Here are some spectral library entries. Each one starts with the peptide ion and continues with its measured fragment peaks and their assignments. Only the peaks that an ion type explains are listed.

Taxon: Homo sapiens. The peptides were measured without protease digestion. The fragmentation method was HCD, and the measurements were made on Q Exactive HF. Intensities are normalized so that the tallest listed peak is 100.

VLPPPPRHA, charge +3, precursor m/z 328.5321
(70.066,100) = imm P
(72.082,62) = imm V
(86.097,81) = imm L/I
(185.165,72) = a2
(213.160,16) = b2
(257.814,11) = y7^3+
(289.164,33) = y5^2+
(337.691,59) = y6^2+
(386.217,16) = y7^2+
(480.269,18) = y4
(577.321,39) = y5
(674.374,20) = y6
Chance of being right: 0.99

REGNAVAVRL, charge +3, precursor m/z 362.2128
(84.045,8) = imm E-18
(86.097,59) = imm L/I
(87.056,3) = imm N
(102.056,6) = imm E
(132.102,12) = y1
(229.658,3) = y4^2+
(271.177,8) = y2-17
(286.152,4) = b2
(343.173,4) = b3
(387.272,13) = y3
(429.222,3) = a4
(457.216,41) = b4
(458.309,100) = y4
(500.258,48) = a5
(511.225,5) = b5-17
(528.253,67) = b5
(557.379,9) = y5
(599.328,4) = a6
(627.324,3) = b6
Chance of being right: 0.99

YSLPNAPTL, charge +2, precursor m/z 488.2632
(70.066,67) = imm P
(74.061,12) = imm T
(86.097,100) = imm L/I
(87.056,2) = imm N
(132.102,42) = y1
(136.076,38) = imm Y
(141.102,2) = internal AP-28
(169.097,4) = internal AP
(171.113,15) = internal PT-28
(181.097,3) = internal PT-18
(184.108,2) = internal PN-28
(199.108,21) = internal PT
(201.124,3) = internal SL
(212.103,26) = internal PN
(215.139,9) = y2-18
(223.108,14) = a2
(233.093,12) = b2-18
(233.150,22) = y2
(251.103,13) = b2
(283.141,39) = internal PNA
(312.192,13) = y3-18
(330.203,30) = y3
(346.177,8) = b3-18
(383.230,3) = y4-18
(396.224,4) = internal LPNA
(401.240,4) = y4
(481.242,4) = internal PNAPT
(575.284,2) = b5
(594.326,6) = y6-18
(612.340,2) = y6
(628.311,5) = b6-18
(646.322,6) = b6
Chance of being right: 0.99

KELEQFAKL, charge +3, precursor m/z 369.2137
(84.045,100) = imm E-18
(84.081,79) = imm K-17
(86.097,95) = imm L/I
(101.071,30) = imm Q
(101.108,12) = a1
(102.056,36) = imm E
(120.081,87) = imm F
(132.102,36) = y1
(239.655,7) = y4^2+
(240.135,43) = b2-18
(241.119,7) = b2-17
(243.171,9) = y2-17
(258.145,24) = b2
(260.197,64) = y2
(331.234,55) = y3
(353.219,20) = b3-18
(354.203,7) = b3-17
(371.229,52) = b3
(478.303,29) = y4
(482.261,13) = b4-18
(500.272,18) = b4
(589.335,21) = y5-17
(611.306,6) = b5-17
Chance of being right: 0.99